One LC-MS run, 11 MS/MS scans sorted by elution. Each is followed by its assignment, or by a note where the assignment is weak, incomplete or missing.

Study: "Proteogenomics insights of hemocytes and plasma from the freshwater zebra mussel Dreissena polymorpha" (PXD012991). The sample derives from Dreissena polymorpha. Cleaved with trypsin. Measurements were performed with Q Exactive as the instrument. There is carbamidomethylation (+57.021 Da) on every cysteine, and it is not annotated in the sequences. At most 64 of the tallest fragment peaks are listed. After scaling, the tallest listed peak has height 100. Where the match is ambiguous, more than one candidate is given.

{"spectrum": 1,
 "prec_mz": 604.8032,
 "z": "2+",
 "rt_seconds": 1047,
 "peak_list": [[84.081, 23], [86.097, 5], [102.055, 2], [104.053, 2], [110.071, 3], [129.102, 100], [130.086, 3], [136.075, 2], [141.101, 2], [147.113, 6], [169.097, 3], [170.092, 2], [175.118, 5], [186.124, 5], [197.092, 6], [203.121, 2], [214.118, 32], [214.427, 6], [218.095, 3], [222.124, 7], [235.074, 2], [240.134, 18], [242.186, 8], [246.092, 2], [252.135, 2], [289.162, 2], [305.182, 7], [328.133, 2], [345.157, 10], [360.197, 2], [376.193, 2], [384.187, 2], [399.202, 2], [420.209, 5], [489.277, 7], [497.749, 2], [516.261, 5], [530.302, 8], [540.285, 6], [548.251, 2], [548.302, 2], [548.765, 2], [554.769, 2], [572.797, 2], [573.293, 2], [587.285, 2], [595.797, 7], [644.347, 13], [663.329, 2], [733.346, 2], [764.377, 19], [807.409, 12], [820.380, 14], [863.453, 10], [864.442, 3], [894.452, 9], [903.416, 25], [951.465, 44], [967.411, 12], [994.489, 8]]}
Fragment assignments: 147.113 y1 +K | 305.182 y3 +TG | 420.209 y4 +D | 548.302 y5 +K | 663.329 y6 +D | 764.377 y7 +T | 863.453 y8 +V | 994.489 y9 +M | 497.749 y9++ | 554.769 y10++ +N | 214.118 b2 +VN | 345.157 b3 +M | 903.416 b8 | 129.102 y1-H2O | 130.086 y1-NH3 | 197.092 b2-NH3 | 328.133 b3-NH3 | 186.124 a2 | 84.081 K-NH3 immonium | 104.053 M immonium
Top candidate: VNMVTDKDTGK picked at isotope +1
Reliability: very strong
Matched intensity: 53% | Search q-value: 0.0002

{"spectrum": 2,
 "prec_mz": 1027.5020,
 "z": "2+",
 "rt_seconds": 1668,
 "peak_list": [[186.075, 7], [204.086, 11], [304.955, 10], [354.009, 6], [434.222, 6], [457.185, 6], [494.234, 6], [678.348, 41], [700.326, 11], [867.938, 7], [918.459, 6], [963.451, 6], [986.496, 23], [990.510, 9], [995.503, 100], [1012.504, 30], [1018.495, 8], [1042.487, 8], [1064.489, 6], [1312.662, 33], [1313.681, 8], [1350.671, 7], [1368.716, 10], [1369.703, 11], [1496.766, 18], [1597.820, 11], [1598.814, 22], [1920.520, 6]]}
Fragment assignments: 700.326 y6 | 1012.504 y9 +PSK | 1368.716 y13 | 1496.766 y14 +Q | 1597.820 y15 +T | 867.938 y16++ +H | 918.459 y17++ +T | 457.185 b4 | 1042.487 b10 | 1598.814 b15 | 494.234 b5-CH4SO | 995.503 precursor-CH4SO++ | 1018.495 precursor-H2O++
Top candidate: M(+15.99)ATHTQGTVVPSKPFSAEK, carrying a sodium ion in place of a proton (+21.982 Da) at an undetermined site
Reliability: weak

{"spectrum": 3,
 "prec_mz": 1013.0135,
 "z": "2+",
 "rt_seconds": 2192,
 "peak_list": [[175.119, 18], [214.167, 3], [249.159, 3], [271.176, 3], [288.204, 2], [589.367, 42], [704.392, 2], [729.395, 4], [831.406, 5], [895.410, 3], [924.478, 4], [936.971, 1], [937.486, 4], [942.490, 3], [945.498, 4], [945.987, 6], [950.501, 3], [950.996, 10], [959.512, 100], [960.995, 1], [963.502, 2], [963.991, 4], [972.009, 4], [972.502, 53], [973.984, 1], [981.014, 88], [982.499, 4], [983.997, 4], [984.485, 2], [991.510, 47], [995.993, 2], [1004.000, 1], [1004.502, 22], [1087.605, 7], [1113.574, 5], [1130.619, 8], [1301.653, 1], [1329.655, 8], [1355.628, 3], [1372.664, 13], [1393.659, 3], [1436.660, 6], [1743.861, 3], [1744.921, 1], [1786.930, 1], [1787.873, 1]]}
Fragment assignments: 175.119 y1 +R | 288.204 y2 +I | 589.367 y5 +STL | 704.392 y6 +D | 1130.619 y10 | 895.410 b7 | 1436.660 b12 | 271.176 y2-NH3 | 959.512 y8-NH3 | 831.406 b7-CH4SO | 1372.664 b12-CH4SO | 249.159 a2 | 981.014 precursor-CH4SO++ | 1004.000 precursor-H2O++ | 1004.502 precursor-NH3++
Top candidate: LYNSM(+15.99)NRPGTK(+43.01)DSTLIR
Reliability: weak

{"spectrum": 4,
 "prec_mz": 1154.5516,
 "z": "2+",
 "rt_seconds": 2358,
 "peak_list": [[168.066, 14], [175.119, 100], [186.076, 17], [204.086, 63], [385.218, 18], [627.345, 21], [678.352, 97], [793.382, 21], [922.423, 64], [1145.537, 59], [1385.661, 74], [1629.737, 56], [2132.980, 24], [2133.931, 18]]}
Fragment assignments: 175.119 y1 +R | 678.352 y6 | 793.382 y7 +D | 922.423 y8 +E | 385.218 b3 +LRD | 627.345 b5 +IE | 1385.661 b11 | 1629.737 b13 +ED | 2132.980 b18 | 1145.537 precursor-NH3++
Top candidate: LRDIEIICQEDEDSSSNKR picked at isotope +1
Reliability: strong
Matched intensity: 83% | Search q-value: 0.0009

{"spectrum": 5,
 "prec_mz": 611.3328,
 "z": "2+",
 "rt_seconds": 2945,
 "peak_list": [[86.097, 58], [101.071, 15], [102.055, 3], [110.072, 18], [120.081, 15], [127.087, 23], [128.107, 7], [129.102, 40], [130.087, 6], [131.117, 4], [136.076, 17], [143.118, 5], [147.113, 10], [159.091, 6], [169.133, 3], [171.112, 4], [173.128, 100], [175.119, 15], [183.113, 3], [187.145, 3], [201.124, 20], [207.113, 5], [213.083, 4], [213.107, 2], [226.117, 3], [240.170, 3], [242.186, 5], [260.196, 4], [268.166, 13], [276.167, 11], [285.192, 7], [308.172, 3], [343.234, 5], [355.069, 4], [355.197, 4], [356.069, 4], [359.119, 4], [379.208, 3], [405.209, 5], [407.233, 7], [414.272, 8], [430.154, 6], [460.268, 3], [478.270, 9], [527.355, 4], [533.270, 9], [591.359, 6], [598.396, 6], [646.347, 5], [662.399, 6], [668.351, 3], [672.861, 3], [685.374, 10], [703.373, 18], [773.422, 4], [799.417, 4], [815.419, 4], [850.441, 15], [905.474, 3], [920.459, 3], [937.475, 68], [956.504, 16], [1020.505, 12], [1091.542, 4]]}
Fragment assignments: 175.119 y1 +R | 276.167 y2 +T | 405.209 y3 +E | 533.270 y4 +Q | 646.347 y5 +L | 703.373 y6 +G | 850.441 y7 +F | 937.475 y8 +S | 285.192 b2 +LK(+43.01) | 1091.542 y9-NH3 | 268.166 b2-NH3 | 355.197 b3-NH3 | 86.097 L/I immonium | 101.071 Q immonium | 102.055 E immonium | 120.081 F immonium
Top candidate: LK(+43.01)SFGLQETR
Reliability: strong
Matched intensity: 38%

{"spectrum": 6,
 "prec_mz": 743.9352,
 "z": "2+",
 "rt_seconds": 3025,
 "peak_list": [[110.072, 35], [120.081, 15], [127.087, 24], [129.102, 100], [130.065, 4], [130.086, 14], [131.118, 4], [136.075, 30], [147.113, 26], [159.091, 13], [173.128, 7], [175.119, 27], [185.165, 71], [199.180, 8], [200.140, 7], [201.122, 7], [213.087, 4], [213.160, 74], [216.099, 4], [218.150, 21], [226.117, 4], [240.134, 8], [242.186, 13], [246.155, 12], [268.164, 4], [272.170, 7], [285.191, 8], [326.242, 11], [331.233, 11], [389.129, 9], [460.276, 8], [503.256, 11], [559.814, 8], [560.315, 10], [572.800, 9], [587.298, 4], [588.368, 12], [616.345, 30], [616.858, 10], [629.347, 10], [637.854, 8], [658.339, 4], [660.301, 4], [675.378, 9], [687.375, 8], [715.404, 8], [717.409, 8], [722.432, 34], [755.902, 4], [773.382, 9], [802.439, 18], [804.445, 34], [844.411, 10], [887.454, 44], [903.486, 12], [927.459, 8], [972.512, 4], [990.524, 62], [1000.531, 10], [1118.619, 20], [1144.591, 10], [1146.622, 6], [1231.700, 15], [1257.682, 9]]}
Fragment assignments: 147.113 y1 +K | 218.150 y2 +A | 331.233 y3 +I | 460.276 y4 +E | 588.368 y5 +K | 717.409 y6 +E | 804.445 y7 +S | 990.524 y8 +W | 637.854 y10++ +IK(+43.01) | 213.160 b2 +VI | 326.242 b3 +I | 129.102 y1-H2O | 130.086 y1-NH3 | 200.140 y2-H2O | 201.122 y2-NH3 | 972.512 y8-H2O | 1144.591 y9-NH3 | 572.800 y9-NH3++ | 1257.682 y10-NH3 | 629.347 y10-NH3++ | 185.165 a2 | 285.191 int(IK(+43.01)) | 159.091 W immonium
Top candidate: VIIK(+43.01)WSEKEIAK
Reliability: weak
Alternative assignments: (+43.01)-VIIKWSEKEIAK (very weak)
Positional isomers that this scan does not fully resolve.

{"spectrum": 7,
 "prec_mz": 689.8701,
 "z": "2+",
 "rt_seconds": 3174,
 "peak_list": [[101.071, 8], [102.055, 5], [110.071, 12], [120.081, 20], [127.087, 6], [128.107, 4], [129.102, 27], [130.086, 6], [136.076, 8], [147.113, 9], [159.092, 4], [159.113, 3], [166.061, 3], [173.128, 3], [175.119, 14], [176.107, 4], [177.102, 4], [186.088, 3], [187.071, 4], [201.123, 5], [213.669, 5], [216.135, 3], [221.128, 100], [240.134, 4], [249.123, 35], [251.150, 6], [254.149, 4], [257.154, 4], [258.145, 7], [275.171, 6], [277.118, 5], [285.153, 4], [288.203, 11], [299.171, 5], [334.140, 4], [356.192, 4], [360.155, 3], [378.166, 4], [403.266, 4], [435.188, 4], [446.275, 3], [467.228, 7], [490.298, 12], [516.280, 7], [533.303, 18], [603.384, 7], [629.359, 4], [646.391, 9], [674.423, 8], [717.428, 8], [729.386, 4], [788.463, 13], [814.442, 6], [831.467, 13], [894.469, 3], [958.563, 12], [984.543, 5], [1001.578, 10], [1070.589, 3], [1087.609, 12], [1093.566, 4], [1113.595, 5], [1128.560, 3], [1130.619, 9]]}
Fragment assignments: 147.113 y1 +K | 275.171 y2 +Q | 446.275 y3 +K(+43.01) | 533.303 y4 +S | 646.391 y5 +I | 717.428 y6 +A | 831.467 y7 +N | 1001.578 y9 +GL | 1130.619 y10 +E | 249.123 b2 +TF | 378.166 b3 +E | 435.188 b4 +G | 129.102 y1-H2O | 130.086 y1-NH3 | 258.145 y2-NH3 | 516.280 y4-NH3 | 629.359 y5-NH3 | 814.442 y7-NH3 | 984.543 y9-NH3 | 1113.595 y10-NH3 | 360.155 b3-H2O | 221.128 a2 | 173.128 int(IS-CO) | 186.088 int(NA) | 187.071 int(EG) | 201.123 int(IS) | 277.118 int(FE) | 299.171 int(LNA) | 334.140 int(FEG) | 356.192 int(GLNA) | 101.071 Q immonium | 102.055 E immonium | 120.081 F immonium
Top candidate: TFEGLNAISK(+43.01)QK
Reliability: strong
Matched intensity: 65% | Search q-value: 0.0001

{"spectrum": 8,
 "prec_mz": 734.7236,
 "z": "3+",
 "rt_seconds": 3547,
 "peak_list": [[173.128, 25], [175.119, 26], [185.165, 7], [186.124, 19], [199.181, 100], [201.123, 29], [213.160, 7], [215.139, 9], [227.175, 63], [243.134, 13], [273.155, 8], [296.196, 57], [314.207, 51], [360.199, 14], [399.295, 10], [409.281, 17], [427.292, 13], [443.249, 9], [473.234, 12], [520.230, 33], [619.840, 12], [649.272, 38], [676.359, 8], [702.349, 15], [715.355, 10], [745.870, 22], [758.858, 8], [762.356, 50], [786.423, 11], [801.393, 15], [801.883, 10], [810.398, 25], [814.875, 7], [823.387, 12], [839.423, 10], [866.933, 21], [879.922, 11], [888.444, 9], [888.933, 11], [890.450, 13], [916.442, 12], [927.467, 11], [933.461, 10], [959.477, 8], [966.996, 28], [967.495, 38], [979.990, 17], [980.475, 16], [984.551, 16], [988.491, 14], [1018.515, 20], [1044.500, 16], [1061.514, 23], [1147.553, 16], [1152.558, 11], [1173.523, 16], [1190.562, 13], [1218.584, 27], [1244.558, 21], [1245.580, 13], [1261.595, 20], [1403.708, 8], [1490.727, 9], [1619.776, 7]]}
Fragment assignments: none
Top candidate: unknown

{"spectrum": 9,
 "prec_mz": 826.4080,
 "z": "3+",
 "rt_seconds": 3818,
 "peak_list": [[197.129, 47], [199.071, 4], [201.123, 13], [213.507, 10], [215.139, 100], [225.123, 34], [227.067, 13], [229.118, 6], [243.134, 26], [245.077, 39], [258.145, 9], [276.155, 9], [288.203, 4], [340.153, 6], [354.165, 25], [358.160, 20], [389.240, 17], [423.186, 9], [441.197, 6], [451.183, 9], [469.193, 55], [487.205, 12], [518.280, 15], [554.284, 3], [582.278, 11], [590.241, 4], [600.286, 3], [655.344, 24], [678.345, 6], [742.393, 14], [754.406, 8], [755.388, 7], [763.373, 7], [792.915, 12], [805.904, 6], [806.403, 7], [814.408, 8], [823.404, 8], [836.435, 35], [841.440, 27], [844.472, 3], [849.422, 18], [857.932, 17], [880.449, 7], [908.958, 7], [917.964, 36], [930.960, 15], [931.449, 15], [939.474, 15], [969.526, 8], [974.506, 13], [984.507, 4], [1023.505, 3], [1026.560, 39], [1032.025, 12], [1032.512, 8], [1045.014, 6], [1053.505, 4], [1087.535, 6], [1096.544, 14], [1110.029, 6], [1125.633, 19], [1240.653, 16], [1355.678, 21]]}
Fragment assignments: 276.155 y2 +EK | 389.240 y3 +L | 518.280 y4 +E | 655.344 y5 +H | 754.406 y6 +V | 841.440 y7 +S | 969.526 y8 +K | 1026.560 y9 +G | 1125.633 y10 +V | 1240.653 y11 +D | 1355.678 y12 +D | 678.345 y12++ | 814.408 y14++ +TK(+43.01) | 857.932 y15++ +S | 939.474 y16++ +Y | 1053.505 y18++ +DL | 243.134 b2 +EL | 487.205 b4 +ED | 600.286 b5 +L | 258.145 y2-H2O | 755.388 y13-NH3++ | 805.904 y14-NH3++ | 849.422 y15-NH3++ | 930.960 y16-NH3++ | 1045.014 y18-NH3++ | 225.123 b2-H2O | 354.165 b3-H2O | 469.193 b4-H2O | 582.278 b5-H2O | 215.139 a2 | 201.123 int(DL-CO) | 227.067 int(ED-H2O) | 229.118 int(DL) | 245.077 int(ED) | 340.153 int(LED-H2O) | 358.160 int(LED) | 806.403 y14-NH3++ 13C
Top candidate: ELEDLYSTK(+43.01)DDVGKSVHELEK
Reliability: moderate

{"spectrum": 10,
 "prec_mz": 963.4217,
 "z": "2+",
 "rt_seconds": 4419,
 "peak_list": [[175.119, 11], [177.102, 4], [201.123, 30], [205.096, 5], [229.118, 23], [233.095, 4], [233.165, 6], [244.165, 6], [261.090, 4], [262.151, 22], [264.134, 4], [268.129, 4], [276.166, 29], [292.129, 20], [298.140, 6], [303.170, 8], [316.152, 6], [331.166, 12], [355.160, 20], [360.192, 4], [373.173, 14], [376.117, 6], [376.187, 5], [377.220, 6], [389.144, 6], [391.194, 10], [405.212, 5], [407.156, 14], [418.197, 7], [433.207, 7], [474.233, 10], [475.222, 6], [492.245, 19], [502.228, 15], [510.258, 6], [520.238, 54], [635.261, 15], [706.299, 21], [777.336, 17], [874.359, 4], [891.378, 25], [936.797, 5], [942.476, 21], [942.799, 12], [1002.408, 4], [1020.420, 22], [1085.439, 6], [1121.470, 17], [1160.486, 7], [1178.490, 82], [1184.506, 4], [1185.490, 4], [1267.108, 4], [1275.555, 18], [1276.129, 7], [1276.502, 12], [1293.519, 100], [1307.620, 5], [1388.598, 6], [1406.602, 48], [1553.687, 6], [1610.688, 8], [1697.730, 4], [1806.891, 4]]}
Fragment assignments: none
Top candidate: no peptide assigned

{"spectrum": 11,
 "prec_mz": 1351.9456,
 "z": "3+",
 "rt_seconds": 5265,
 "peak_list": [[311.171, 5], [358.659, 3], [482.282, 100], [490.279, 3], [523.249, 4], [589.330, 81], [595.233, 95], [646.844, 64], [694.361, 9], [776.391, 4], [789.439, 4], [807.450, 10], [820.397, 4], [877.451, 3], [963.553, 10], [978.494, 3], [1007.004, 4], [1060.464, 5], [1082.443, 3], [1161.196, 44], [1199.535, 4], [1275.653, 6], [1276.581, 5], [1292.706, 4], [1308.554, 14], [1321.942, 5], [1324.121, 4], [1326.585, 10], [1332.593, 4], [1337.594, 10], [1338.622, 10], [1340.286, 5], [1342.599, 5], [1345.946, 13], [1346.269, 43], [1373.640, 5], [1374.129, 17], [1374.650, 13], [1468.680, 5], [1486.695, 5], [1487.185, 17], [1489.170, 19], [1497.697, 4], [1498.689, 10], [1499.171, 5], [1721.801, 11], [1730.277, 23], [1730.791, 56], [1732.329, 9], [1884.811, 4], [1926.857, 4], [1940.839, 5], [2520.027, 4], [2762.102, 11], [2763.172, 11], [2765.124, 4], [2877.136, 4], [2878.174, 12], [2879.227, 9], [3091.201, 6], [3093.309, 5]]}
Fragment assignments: 490.279 y4 | 694.361 y6 +GF | 807.450 y7 +L | 963.553 y8 +R | 482.282 y8++ | 589.330 y10++ +VD | 646.844 y11++ +D | 776.391 y14++ +SGD | 978.494 y18++ | 1007.004 y19++ +G | 1324.121 y25++ | 1373.640 y26++ +V | 1486.695 y28++ +PE | 1730.277 y32++ | 595.233 b5 | 1082.443 b9 | 1308.554 b11 +PE | 1721.801 b16 | 2762.102 b26 | 2877.136 b27 +D | 1275.653 y11-NH3 | 311.171 b3-H2O | 1345.946 precursor-H2O+++ | 1346.269 precursor-NH3+++ | 1730.791 y32++ 13C
Top candidate: NLTEDGPFWPEVGSGICCGIFGSSGDDVDRLGFAMLR and a sodium ion in place of a proton (+21.982 Da), position not fixed by the fragments
Reliability: weak